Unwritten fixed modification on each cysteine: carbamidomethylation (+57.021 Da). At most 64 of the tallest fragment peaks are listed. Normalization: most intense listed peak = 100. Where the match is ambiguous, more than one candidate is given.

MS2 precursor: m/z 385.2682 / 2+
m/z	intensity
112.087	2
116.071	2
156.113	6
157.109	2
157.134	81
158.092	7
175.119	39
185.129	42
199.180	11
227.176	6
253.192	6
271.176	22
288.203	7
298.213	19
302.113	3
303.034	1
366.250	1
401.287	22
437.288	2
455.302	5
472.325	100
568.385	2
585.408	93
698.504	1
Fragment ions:
175.119  y1 +R
288.203  y2 +I
401.287  y3 +L
472.325  y4 +A
227.176  b2 +LL
298.213  b3 +A
157.109  y1-H2O
158.092  y1-NH3
271.176  y2-NH3
455.302  y4-NH3
199.180  a2
157.134  LA-CO internal
185.129  LA internal
112.087  imm(R-NH3)
Potential peptides:
  LLAALIR (20%)
  LIAALIR (20%)
  IIAAILR (20%)
  LLAAILR (20%)
Leucine and isoleucine cannot be told apart here.
Precursor neutral mass: 768.522 Da

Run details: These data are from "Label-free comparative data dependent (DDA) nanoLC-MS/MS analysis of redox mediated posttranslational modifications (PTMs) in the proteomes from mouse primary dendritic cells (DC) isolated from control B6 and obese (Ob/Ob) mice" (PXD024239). Sample source (organism): Mus musculus. Proteins were cut into peptides with trypsin. Mass spectrometer used: Q Exactive HF.